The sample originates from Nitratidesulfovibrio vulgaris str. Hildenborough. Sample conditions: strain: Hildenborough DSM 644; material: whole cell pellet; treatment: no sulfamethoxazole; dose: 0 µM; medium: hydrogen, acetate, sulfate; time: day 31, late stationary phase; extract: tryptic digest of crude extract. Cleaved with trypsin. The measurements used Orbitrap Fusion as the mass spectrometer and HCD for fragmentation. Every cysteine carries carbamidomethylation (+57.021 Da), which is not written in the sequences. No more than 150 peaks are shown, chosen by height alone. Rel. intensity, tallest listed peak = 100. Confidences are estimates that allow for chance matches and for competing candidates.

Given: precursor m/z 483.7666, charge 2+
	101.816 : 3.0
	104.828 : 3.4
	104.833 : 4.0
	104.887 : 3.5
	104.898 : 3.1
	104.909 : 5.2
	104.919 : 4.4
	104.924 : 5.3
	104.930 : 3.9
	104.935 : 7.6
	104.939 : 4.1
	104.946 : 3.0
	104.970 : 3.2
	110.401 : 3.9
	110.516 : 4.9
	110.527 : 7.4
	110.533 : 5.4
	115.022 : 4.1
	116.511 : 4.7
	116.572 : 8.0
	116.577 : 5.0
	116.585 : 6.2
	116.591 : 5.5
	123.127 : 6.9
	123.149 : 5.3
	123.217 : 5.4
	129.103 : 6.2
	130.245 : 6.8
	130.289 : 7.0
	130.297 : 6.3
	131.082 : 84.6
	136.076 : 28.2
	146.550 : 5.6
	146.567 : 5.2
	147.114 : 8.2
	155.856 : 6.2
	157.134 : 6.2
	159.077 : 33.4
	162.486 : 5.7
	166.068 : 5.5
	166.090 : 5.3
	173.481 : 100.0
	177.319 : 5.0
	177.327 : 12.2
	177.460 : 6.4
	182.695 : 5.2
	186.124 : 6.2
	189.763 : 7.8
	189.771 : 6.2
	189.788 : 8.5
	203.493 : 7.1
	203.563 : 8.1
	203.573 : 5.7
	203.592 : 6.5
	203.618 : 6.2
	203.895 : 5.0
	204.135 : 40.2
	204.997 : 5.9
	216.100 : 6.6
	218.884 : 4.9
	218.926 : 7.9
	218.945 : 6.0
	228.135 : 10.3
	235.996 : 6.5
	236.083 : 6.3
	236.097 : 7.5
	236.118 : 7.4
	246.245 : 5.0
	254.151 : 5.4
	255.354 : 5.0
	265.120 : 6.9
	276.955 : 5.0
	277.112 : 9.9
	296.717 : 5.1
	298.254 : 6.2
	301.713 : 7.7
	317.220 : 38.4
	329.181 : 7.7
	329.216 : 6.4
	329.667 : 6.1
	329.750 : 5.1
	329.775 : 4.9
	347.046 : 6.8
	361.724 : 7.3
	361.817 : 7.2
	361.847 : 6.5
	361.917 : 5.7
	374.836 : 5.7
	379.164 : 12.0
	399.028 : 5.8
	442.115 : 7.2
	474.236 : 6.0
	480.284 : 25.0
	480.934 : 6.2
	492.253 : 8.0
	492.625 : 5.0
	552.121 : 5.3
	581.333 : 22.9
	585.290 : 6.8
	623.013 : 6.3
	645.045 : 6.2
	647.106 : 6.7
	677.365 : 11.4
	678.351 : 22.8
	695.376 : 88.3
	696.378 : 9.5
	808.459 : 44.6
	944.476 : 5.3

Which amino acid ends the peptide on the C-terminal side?
K (lysine).

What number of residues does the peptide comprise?
9 residues in total.

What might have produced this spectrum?
SAINTYLGK
Confidence: confident, 99%
Close rivals: none found

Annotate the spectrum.
y1-H2O (129.103) | a2 (131.082) | Imm-Y (136.076) | y1 (147.114) | b2 (159.077) | y2-H2O (186.124) | y2 (204.135) | int(NT) (216.100) | int(IN) (228.135) | b3-H2O (254.151) | int(TY) (265.120) | y3 (317.220) | int(INT) (329.181) | int(NTY) (379.164) | y4 (480.284) | y5 (581.333) | y6-H2O (677.365) | y6-NH3 (678.351) | y6 (695.376) | y6 M+1 (696.378) | y7 (808.459)